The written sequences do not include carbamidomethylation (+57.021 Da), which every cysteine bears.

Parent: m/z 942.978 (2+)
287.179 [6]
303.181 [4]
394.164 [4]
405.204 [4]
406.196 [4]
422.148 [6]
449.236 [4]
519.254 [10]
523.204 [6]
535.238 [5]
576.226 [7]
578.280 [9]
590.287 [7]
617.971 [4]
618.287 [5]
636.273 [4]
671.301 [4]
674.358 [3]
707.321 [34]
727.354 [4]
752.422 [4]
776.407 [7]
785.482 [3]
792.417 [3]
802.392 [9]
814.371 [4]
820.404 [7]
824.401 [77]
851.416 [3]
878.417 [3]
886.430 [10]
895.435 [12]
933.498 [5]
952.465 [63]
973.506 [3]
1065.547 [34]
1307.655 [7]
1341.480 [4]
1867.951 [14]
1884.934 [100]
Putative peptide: LATYEEILGAPHASEQR
Estimated confidence: near certain
Alternative assignments: n/a
Modifications: none
Molecular formula: C82H129N23O28
Monoisotopic mass: 1883.9377 Da
Explained intensity: 81%
From protein: Neuroblastoma amplified sequence (Nbas, E9Q411)
Residues: 694-710
Identified fragments: 303.181 [y2] | 449.236 [b4] | 519.254 [y4] | 523.204 [int. TYEE] | 535.238 [int. YEEI] | 578.280 [b5] | 590.287 [y5] | 707.321 [b6] | 727.354 [y6] | 792.417 [a7] | 802.392 [b7-H2O] | 820.404 [b7] | 824.401 [y7] | 878.417 [y8-NH3] | 886.430 [y16(2+)] | 895.435 [y8] | 933.498 [b8] | 952.465 [y9] | 1065.547 [y10] | 1307.655 [y12] | 1884.934 [prec]

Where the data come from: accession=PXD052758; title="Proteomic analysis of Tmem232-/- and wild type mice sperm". Organism of origin: Mus musculus. Sample details: material: sperm from caudal epididymis; time: 8 weeks old; multiplexed genotypes: Tmem232 knockout and wild type. For digestion, trypsin was used. Measured on timsTOF Pro. Peaks come from MaxQuant's processed lists, in which most multiply charged fragments are given as 1+.